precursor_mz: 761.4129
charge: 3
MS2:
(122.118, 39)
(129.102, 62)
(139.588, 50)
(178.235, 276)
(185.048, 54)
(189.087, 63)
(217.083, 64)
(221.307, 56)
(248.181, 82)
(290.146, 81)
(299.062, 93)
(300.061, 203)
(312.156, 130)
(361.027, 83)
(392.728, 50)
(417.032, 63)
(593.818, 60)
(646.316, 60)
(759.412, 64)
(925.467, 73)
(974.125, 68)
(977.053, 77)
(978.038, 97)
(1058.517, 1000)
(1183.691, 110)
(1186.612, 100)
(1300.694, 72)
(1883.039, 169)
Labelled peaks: 189.087 = a_2, 217.083 = b_2, 290.146 = y_2, 312.156 = b_3-18, 593.818 = y_10^2, 646.316 = y_5, 977.053 = y_18^2, 1058.517 = y_9, 1186.612 = y_10
Likeliest peptide: DTLAEGLLGLLKPTVDQLDDR
Certainty: probable
Modifications: none; Formula: C99H168N26O35; Mass error: +0.1 ppm; Matched intensity: 48%; Backbone bonds with an ion: 6 of 20; Precursor neutral mass: 2281.217 Da

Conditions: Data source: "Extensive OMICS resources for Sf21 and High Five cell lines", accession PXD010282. Organisms in this study: Spodoptera frugiperda and Trichoplusia ni. Conditions of this sample: strain: High Five; material: cells; extract: tryptic peptides, high pH reversed-phase prefractionated; method: MaxQuant Andromeda peak list, HCD FTMS. Cleavage enzyme: trypsin. Processing: isotope clusters collapsed and converted to charge 1; other peaks left as measured.